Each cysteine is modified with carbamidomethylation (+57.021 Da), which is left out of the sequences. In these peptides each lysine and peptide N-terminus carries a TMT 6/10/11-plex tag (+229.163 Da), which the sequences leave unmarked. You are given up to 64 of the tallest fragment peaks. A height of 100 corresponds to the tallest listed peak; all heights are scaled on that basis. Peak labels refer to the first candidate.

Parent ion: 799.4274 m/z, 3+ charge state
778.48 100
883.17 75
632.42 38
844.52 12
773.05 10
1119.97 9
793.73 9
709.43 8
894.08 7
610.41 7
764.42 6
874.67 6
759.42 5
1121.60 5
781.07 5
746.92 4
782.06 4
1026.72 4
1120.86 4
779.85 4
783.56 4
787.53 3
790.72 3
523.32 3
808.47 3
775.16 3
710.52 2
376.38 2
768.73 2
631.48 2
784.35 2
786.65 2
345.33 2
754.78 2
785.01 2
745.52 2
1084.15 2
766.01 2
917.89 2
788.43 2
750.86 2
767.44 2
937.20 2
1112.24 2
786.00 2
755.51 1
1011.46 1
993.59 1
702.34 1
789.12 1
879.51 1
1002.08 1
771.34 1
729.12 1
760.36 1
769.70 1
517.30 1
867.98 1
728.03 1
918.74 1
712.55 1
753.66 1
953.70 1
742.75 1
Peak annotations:
376.38 y1 +K
523.32 y2 +F
610.41 y3 +S
709.43 y4 +V
808.47 y5 +V
1121.60 y8 +QNA
883.17 y13++
1026.72 y16++ +ATD
632.42 b4
759.42 b11++
844.52 b13++ +AV
894.08 b14++ +V
793.73 prec-H2O+++
710.52 y4 iso1
Matches:
1. DATDLRENMQNAVVSFK (secure)
Calculated monoisotopic mass: 2395.2571 Da
Explained intensity: 45%
Cleavages seen: 9 of 16
Protein: Inactive phospholipase C-like protein 2 (Plcl2, Q8K394)
Precursor neutral mass: 2395.260 Da
Order not shown by the fragments: A2-D4, L5-M9, Q10-N11

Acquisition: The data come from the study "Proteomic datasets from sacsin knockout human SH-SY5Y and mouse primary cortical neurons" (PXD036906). The sample was taken from Mus musculus. The protease used was trypsin. The fragmentation method was CID. Expect fragment mass errors of up to 0.5 m/z.